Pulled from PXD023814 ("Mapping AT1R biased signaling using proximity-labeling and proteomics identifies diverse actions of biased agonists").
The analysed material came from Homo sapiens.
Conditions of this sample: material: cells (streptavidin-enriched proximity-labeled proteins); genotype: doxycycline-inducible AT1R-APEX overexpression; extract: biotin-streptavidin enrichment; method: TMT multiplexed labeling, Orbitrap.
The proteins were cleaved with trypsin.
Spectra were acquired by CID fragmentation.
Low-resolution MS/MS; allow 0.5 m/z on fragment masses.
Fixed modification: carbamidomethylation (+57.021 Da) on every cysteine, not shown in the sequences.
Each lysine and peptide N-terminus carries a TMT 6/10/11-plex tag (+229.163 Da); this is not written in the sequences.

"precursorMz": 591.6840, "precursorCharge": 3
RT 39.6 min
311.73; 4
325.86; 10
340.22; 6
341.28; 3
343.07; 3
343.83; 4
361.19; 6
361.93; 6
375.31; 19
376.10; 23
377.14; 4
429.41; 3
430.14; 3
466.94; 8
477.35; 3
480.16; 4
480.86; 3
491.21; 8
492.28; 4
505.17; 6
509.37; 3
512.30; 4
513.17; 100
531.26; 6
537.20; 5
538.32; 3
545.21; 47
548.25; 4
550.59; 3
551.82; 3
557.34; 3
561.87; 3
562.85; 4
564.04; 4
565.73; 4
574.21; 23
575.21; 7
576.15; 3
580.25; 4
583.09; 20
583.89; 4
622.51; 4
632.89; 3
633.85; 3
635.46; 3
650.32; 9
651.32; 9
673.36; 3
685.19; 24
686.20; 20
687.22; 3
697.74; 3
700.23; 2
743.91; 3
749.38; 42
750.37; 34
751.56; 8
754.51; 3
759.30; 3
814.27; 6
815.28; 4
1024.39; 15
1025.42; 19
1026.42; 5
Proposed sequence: HLGLVPLEPGGWLR
Assignment confidence: high
Close rivals: none
Modifications: only the fixed ones
Explained intensity: 47%
From protein: Insulin receptor substrate 4 (IRS4, O14654)
Species: Homo sapiens
Measured neutral mass: 1772.030 Da
Explained peaks: y4 at 531.26 | y6 at 685.19 | y7 at 814.27 | y9 at 1024.39 | b3 at 537.20 | b4^2+ at 325.86 | b5 at 749.38 | b5^2+ at 375.31 | b8^2+ at 545.21 | y9^2+ or y4-H2O at 513.17 | b4 or b11^2+ at 650.32 | y7 13C at 815.28